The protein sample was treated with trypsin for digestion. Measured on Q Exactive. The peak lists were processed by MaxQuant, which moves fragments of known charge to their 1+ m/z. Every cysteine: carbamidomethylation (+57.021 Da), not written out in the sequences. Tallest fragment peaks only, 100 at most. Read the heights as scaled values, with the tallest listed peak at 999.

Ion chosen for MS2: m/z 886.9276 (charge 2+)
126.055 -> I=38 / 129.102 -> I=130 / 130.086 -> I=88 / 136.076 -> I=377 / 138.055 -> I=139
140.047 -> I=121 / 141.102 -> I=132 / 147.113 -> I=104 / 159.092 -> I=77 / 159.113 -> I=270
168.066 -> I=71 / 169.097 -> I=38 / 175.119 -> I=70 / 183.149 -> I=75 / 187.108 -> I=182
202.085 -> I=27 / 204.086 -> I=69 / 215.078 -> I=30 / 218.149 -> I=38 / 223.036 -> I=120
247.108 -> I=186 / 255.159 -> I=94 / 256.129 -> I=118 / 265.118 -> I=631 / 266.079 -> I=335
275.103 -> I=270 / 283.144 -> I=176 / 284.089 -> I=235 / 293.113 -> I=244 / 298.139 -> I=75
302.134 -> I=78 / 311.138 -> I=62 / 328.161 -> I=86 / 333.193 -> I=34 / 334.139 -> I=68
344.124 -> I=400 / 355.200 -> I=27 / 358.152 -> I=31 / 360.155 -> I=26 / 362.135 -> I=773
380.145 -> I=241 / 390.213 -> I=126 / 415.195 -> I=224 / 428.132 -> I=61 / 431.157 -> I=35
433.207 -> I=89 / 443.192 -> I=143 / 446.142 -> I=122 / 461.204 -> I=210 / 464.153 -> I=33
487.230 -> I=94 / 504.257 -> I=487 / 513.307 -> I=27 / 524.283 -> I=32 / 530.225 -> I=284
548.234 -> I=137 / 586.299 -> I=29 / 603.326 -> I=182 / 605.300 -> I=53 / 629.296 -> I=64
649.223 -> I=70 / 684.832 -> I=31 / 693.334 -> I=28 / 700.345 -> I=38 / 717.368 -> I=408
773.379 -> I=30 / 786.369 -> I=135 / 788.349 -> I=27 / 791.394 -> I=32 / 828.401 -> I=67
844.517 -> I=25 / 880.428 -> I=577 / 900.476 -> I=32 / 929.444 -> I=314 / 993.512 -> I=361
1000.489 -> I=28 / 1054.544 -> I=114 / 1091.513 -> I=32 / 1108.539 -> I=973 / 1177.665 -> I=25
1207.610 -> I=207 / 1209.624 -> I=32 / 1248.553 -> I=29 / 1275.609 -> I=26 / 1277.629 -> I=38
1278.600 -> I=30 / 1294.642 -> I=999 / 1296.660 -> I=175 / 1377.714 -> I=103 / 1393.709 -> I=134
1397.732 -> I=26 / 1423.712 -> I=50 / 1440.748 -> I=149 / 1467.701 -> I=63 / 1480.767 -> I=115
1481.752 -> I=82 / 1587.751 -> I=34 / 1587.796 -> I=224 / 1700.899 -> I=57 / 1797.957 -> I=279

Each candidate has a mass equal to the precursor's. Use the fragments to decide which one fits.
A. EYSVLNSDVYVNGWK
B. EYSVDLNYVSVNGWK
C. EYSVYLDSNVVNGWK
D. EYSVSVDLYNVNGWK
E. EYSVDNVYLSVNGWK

It is D, EYSVSVDLYNVNGWK. Looking at matched b and y ions, we get 10 for A, 10 for B, 10 for C, 14 for D and 10 for E.

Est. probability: 99%
Peak identities:
y1-18	129.102
y1-17	130.086
imm. Y	136.076
y1	147.113
imm. W	159.092
internal-SV-28	159.113
internal-SV-18	169.097
internal-SV	187.108
a2	265.118
b2-18	275.103
b2	293.113
internal-SVD	302.134
internal-NVN	328.161
y2	333.193
internal-NGW	358.152
b3-18	362.135
b3	380.145
y3	390.213
b4-18	461.204
y4-17	487.230
y4	504.257
b5-18	548.234
y5-17	586.299
y5	603.326
y6-17	700.345
y6	717.368
y7	880.428
y8	993.512
y9-17	1091.513
y9	1108.539
y10	1207.610
y11-17	1277.629
y11	1294.642
y12	1393.709